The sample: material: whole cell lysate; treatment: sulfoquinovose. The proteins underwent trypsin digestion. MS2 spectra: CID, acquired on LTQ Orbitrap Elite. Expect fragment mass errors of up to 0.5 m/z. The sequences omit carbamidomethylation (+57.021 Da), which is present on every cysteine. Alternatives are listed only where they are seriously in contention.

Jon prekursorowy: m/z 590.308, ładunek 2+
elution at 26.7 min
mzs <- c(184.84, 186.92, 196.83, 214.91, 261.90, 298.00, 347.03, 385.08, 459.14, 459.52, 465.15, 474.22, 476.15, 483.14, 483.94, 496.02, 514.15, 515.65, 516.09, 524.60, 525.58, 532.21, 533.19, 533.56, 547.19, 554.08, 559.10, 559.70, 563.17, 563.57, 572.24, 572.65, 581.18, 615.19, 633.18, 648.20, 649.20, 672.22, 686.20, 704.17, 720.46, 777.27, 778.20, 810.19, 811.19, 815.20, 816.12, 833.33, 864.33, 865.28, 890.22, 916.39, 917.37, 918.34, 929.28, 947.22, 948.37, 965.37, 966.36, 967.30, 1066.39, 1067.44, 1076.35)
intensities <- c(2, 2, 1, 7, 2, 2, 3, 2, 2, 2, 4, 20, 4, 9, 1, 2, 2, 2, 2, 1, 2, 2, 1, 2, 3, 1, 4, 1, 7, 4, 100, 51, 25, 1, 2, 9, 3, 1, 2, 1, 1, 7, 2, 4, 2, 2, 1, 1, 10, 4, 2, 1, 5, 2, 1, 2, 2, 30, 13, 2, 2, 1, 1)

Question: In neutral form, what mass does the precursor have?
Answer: Take the m/z, subtract 1.00728, multiply what remains by 2, and you get 1178.601 Da.

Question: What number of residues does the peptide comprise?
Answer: 11 residues long.

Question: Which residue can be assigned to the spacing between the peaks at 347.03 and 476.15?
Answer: The gap equals 129.12 and corresponds to glutamate (E), which has a residue mass of 129.04.

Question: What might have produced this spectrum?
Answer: LTTSETAESLK - 99%

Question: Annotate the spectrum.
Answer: 214.91 [b2]; 298.00 [b3-H2O]; 347.03 [y3]; 385.08 [b4-H2O]; 459.14 [y4-NH3]; 474.22 [y9-H2O^2+]; 476.15 [y4]; 483.14 [y9^2+]; 532.21 [b5]; 533.19 [b5 isotope]; 533.56 [y10^2+]; 547.19 [y5]; 581.18 [precursor-H2O^2+]; 648.20 [y6]; 649.20 [y6 isotope]; 686.20 [b7-H2O]; 777.27 [y7]; 778.20 [y7 isotope]; 833.33 [b8]; 864.33 [y8]; 865.28 [y8 isotope]; 965.37 [y9]; 966.36 [y9 isotope]; 1066.39 [y10]; 1067.44 [y10 isotope]

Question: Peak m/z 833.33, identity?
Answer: The ion b8 accounts for m/z 833.33: the first 8 residues (LTTSETAE), charge 1+.

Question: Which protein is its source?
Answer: Photosystem reaction center subunit H (BA011_24345, A0A1B1CFL8, Rhizobium leguminosarum), residues 158 to 168 (shared; other genes: 10).

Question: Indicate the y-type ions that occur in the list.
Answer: y3, y4, y5, y6, y7, y8, y9 and y10.